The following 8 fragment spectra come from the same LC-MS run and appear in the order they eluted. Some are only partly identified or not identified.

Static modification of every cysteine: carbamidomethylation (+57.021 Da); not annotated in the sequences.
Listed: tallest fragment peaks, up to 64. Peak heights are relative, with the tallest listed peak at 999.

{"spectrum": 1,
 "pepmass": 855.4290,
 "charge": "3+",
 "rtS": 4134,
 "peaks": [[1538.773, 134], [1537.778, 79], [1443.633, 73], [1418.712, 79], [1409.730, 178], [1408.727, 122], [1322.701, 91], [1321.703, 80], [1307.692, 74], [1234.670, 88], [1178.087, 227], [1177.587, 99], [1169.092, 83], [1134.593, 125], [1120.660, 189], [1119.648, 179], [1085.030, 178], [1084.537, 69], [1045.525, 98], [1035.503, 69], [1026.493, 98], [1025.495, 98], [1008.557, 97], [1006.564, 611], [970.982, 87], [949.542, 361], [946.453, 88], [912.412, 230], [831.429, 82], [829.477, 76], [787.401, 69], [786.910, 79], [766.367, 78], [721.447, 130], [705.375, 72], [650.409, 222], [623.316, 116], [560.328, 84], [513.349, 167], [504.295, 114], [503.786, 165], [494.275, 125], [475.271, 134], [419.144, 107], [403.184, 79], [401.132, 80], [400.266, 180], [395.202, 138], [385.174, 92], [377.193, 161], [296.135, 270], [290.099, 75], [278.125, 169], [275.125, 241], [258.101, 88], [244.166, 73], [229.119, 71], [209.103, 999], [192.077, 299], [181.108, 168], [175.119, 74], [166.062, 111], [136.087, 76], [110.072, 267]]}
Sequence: AHSVVESSDIESSDIGPMAHIRPK via the M+2 peak
Estimated confidence: very strong, 99%
Mods: none | Monoisotopic mass: 2561.2544 Da | Organism: Helicobacter cinaedi | Order not fixed by the main ion series: A1-H2, S7-D9, P17-M18, P23-K24
Assignments: 110.072 = immonium H, 181.108 = a2, 209.103 = b2, 229.119 = internal VE, 244.166 = y2, 278.125 = b3-18, 290.099 = internal SSD, 296.135 = b3, 377.193 = b4-18, 395.202 = b4, 400.266 = y3, 403.184 = internal VESS, 419.144 = internal ESSD, 475.271 = y8^2, 494.275 = b5, 503.786 = y9^2, 513.349 = y4, 560.328 = y10^2, 623.316 = b6, 650.409 = y5, 721.447 = y6, 912.412 = b9, 949.542 = y8, 1006.564 = y9, 1025.495 = b10, 1026.493 = y19-17^2, 1084.537 = y20^2, 1085.030 = y20^2 13C, 1119.648 = y10, 1120.660 = y10 13C, 1169.092 = y22-17^2, 1177.587 = y22^2, 1178.087 = y22^2 13C, 1234.670 = y11, 1321.703 = y12, 1322.701 = y12 13C, 1408.727 = y13, 1409.730 = y13 13C, 1443.633 = b14, 1537.778 = y14, 1538.773 = y14 13C

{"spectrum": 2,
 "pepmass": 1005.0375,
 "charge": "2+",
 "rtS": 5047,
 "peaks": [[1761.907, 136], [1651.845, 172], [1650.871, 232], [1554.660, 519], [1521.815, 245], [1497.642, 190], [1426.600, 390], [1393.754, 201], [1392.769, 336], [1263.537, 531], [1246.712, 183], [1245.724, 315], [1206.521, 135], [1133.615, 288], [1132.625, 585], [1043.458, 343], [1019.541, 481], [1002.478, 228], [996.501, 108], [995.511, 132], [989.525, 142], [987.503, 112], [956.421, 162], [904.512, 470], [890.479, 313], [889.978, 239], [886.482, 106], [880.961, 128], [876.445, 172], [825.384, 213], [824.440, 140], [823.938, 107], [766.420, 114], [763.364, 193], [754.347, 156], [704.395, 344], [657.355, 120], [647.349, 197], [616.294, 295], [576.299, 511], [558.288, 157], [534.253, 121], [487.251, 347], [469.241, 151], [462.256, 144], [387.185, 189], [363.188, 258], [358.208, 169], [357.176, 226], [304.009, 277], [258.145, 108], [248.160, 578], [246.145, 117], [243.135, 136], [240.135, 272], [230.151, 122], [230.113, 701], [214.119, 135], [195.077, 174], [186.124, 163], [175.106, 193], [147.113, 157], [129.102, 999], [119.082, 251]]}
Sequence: TQKEEFLLDSLKNVDTK via the M+1 peak
Estimated confidence: very strong, 99%
Mods: none | Monoisotopic mass: 2007.0524 Da | Organism: Helicobacter cinaedi | Order not fixed by the main ion series: T1-Q2, S10-L11
Assignments: 129.102 = y1-18, 147.113 = y1, 186.124 = internal NV-28, 214.119 = internal NV, 230.113 = b2, 230.151 = y2-18, 240.135 = internal KE-18, 248.160 = y2, 258.145 = internal KE, 358.208 = b3, 363.188 = y3, 387.185 = internal KEE, 462.256 = y4, 469.241 = b4-18, 487.251 = b4, 534.253 = internal KEEF, 558.288 = y5-18, 576.299 = y5, 616.294 = b5, 704.395 = y6, 763.364 = b6, 876.445 = b7, 880.961 = b15^2, 889.978 = y15^2, 890.479 = y15^2 13C, 904.512 = y8, 989.525 = b8, 1019.541 = y9, 1132.625 = y10, 1392.769 = y12, 1521.815 = y13, 1650.871 = y14

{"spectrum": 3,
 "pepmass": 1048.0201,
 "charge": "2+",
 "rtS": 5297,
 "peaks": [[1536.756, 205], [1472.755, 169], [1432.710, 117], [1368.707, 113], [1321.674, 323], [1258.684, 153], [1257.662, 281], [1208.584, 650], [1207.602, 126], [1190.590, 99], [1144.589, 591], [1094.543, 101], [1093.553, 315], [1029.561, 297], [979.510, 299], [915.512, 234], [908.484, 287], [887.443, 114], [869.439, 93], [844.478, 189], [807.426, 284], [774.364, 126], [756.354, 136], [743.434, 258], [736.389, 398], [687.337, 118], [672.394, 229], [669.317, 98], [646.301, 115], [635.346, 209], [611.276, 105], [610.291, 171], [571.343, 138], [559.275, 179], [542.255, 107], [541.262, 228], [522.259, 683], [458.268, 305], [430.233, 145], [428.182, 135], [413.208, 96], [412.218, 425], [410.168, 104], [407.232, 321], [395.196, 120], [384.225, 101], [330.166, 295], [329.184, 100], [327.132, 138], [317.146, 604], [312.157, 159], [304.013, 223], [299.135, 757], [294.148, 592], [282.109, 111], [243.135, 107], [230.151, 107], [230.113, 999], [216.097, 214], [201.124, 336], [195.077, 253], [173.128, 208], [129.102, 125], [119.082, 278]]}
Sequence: TQSLESQLN(+0.98)NATATIDIM(+15.99)K
Estimated confidence: weak, 55%
Other candidates: TQSLESQLNN(+0.98)ATATIDIM(+15.99)K (weak, 40%)
Organism: Helicobacter cinaedi
Assignments under the best match: 129.102 = y1-18, 173.128 = internal SL-28, 201.124 = internal SL, 216.097 = internal QS, 230.113 = b2, 230.151 = y2-64, 243.135 = internal LE, 294.148 = y2, 299.135 = b3-18, 312.157 = internal SLE-18, 317.146 = b3, 329.184 = internal QSL, 330.166 = internal SLE, 407.232 = y3, 412.218 = b4-18, 413.208 = b4-17, 430.233 = b4, 522.259 = y4, 541.262 = b5-18, 542.255 = b5-17, 559.275 = b5, 571.343 = y5-64, 635.346 = y5, 646.301 = b6, 672.394 = y6-64, 736.389 = y6, 743.434 = y7-64, 756.354 = b7-18, 774.364 = b7, 807.426 = y7, 844.478 = y8-64, 869.439 = b8-18, 887.443 = b8, 908.484 = y8, 915.512 = y9-64, 979.510 = y9, 1029.561 = y10-64, 1093.553 = y10, 1144.589 = y11-64, 1190.590 = y11-18, 1208.584 = y11, 1257.662 = y12-64, 1321.674 = y12, 1432.710 = y13-17, 1472.755 = y14-64, 1536.756 = y14

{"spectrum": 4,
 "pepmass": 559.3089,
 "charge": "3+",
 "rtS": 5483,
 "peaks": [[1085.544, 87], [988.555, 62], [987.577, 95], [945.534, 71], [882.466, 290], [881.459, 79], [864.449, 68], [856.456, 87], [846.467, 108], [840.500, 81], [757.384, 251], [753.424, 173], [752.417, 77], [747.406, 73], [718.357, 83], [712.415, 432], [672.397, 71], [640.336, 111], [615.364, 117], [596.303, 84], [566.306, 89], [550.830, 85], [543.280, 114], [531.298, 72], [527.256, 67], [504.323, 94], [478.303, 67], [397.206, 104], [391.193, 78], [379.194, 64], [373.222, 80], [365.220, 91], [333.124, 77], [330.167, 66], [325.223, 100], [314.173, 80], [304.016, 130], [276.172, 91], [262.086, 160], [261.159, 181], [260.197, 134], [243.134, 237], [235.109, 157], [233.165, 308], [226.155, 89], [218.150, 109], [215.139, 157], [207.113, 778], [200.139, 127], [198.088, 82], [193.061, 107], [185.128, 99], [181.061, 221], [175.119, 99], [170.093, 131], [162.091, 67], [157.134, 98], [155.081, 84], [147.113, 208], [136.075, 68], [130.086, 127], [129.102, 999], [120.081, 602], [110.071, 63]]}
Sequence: NM(+15.99)ALELFKPHLFAK via the M+1 peak
Estimated confidence: very strong, 99%
Mods: oxidation on M2 | Monoisotopic mass: 1673.8963 Da | Organism: Helicobacter cinaedi | Order not fixed by the main ion series: N1-M2, L4-E5, F7-K8
Assignments: 110.071 = immonium H, 120.081 = immonium F, 129.102 = y1-18, 130.086 = y1-17, 147.113 = y1, 198.088 = b2-64, 200.139 = y2-18, 218.150 = y2, 262.086 = b2, 314.173 = internal ALE, 333.124 = b3, 365.220 = y3, 373.222 = internal FKP, 478.303 = y4, 550.830 = y9^2, 566.306 = internal PHLFA, 615.364 = y5, 712.415 = y6, 987.577 = y8

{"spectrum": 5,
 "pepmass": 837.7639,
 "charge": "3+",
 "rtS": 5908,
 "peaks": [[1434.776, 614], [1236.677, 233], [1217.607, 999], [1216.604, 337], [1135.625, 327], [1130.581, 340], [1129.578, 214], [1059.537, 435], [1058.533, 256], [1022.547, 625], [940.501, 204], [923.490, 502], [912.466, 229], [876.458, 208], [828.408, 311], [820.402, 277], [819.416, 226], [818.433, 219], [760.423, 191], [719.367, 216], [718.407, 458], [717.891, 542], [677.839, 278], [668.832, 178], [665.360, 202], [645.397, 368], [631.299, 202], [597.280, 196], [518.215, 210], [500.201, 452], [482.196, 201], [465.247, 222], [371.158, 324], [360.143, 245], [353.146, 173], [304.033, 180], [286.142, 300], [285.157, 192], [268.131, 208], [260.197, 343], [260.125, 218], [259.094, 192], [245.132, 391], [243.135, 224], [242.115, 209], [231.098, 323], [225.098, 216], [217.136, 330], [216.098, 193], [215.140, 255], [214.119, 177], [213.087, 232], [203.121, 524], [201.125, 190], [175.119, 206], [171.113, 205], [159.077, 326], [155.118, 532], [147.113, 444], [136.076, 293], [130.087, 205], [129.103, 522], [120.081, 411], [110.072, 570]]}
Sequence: TGTEEIMLSNPTTIVYDKQEIK via the M+1 peak
Estimated confidence: very strong, 99%
Mods: none | Monoisotopic mass: 2509.2622 Da | Order not fixed by the main ion series: T1-G2, M7-L8, S9-N10, P11-T12, K18-E20
Assignments: 129.103 = y1-18, 130.087 = y1-17, 136.076 = immonium Y, 147.113 = y1, 159.077 = b2, 242.115 = b3-18, 260.125 = b3, 260.197 = y2, 360.143 = internal TEE, 371.158 = b4-18, 500.201 = b5-18, 518.215 = b5, 631.299 = b6, 645.397 = y5, 717.891 = y12^2, 760.423 = y6, 818.433 = y14^2, 923.490 = y7, 940.501 = y16^2, 1022.547 = y8, 1135.625 = y9, 1236.677 = y10, 1434.776 = y12

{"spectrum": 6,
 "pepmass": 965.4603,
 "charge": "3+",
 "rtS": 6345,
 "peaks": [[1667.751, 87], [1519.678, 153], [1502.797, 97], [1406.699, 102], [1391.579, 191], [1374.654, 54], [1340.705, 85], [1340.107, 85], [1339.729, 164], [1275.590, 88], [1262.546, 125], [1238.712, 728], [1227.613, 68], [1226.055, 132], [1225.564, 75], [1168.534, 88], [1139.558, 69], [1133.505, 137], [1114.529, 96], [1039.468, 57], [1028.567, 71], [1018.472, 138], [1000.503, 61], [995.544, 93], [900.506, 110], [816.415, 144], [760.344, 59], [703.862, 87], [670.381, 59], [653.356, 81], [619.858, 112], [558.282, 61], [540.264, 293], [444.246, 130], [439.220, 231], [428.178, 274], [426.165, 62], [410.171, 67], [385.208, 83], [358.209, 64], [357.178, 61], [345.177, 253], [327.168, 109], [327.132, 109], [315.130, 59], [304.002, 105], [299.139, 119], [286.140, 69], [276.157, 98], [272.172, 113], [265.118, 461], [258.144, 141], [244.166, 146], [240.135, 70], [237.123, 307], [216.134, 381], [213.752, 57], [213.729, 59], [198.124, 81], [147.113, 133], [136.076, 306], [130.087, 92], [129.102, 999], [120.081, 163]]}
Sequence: SKEVNAELENLFKEEDSDYITYEK via the M+1 peak
Estimated confidence: very strong, 99%
Mods: none | Monoisotopic mass: 2892.3553 Da | Organism: Helicobacter cinaedi | Order not fixed by the main ion series: S1-K2, A6-E9, S17-D18
Assignments: 120.081 = immonium F, 129.102 = y1-18, 130.087 = y1-17, 136.076 = immonium Y, 147.113 = y1, 198.124 = b2-18, 216.134 = b2, 237.123 = internal TY-28, 258.144 = y2-18, 265.118 = internal TY, 276.157 = y2, 315.130 = internal NAE, 327.168 = b3-18, 345.177 = b3, 357.178 = internal LEN, 439.220 = y3, 444.246 = b4, 540.264 = y4, 558.282 = b5, 653.356 = y5, 760.344 = y12^2, 816.415 = y6, 1000.503 = b9, 1018.472 = y8, 1039.468 = b18^2, 1114.529 = b10, 1133.505 = y9, 1168.534 = y19^2, 1225.564 = y20^2, 1227.613 = b11, 1262.546 = y10, 1391.579 = y11, 1502.797 = b13, 1519.678 = y12

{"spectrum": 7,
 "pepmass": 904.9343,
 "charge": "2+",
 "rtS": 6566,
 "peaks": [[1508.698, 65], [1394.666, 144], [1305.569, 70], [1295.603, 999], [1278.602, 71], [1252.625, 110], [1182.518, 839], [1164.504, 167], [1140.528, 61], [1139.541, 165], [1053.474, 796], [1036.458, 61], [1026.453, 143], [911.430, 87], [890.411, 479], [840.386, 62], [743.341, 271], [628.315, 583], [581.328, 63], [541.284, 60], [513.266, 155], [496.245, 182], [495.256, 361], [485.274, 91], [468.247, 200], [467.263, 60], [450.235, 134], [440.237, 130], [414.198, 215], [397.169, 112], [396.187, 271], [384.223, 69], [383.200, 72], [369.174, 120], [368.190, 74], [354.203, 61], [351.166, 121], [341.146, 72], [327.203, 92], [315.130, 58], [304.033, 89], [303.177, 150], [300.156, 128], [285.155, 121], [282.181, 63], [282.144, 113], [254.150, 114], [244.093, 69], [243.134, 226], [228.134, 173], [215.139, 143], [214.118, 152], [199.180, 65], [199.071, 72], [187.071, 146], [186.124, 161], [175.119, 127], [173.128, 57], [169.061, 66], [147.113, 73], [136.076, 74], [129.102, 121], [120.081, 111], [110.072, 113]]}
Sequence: LEANEILDATFMDAQK
Estimated confidence: strong, 85%
Other candidates: other (very weak, 15%)
Mods: none | Monoisotopic mass: 1807.8662 Da | Order not fixed by the main ion series: L1-E2, A3-E5, T10-Q15
Assignments: 120.081 = immonium F, 129.102 = y1-18, 147.113 = y1, 215.139 = a2, 243.134 = b2, 840.386 = y7, 911.430 = y8, 1026.453 = y9, 1139.541 = y10, 1252.625 = y11

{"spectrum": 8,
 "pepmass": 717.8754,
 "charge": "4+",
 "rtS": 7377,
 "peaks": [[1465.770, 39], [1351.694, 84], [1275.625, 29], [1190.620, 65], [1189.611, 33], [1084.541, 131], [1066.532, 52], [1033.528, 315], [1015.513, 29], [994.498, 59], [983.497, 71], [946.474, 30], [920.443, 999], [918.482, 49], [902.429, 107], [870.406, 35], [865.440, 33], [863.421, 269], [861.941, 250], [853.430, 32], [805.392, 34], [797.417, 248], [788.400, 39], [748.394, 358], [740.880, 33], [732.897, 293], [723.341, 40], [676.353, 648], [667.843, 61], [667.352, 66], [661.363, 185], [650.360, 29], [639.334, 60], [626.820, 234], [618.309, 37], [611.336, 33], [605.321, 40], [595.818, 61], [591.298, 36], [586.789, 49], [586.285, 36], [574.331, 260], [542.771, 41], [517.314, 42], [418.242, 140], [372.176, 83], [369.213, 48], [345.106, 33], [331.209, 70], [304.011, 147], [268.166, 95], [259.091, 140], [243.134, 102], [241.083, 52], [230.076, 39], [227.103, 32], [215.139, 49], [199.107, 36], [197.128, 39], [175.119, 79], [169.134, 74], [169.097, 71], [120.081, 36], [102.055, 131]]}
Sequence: N(+0.98)NDKIHFITPAVIEEILGDSSGVSGVR
Estimated confidence: weak, 50%
Other candidates: NN(+0.98)DKIHFITPAVIEEILGDSSGVSGVR (weak, 45%)
Organism: Helicobacter cinaedi
Assignments under the best match: 102.055 = immonium E, 120.081 = immonium F, 169.097 = internal PA, 175.119 = y1, 197.128 = internal IT-18, 199.107 = internal TP, 215.139 = internal IT, 230.076 = b2, 241.083 = internal EE-18, 243.134 = internal IE, 259.091 = internal EE, 268.166 = internal PAV, 331.209 = y3, 345.106 = b3, 369.213 = internal TPAV, 372.176 = internal IEE, 418.242 = y4, 517.314 = y5, 542.771 = b9^2, 574.331 = y6, 586.285 = b5, 591.298 = b10^2, 618.309 = b11-17^2, 626.820 = b11^2, 639.334 = internal PAVIEE, 661.363 = y7, 667.352 = b12-18^2, 667.843 = b12-17^2, 676.353 = b12^2, 723.341 = b6, 732.897 = b13^2, 748.394 = y8, 797.417 = b14^2, 853.430 = b15-17^2, 861.941 = b15^2, 863.421 = y9, 870.406 = b7, 902.429 = y10-18, 918.482 = b16^2, 920.443 = y10, 983.497 = b8, 1015.513 = y11-18, 1033.528 = y11, 1066.532 = b9-18, 1084.541 = b9, 1351.694 = b12

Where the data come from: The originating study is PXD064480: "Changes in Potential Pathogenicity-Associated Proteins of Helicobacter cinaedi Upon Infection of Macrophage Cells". The sample was sourced from Helicobacter cinaedi CCUG 18818 = ATCC BAA-847. Experimental condition: strain: ATCC BAA-847. Digestion of the proteins employed trypsin. Tandem mass spectra were obtained on Q Exactive HF.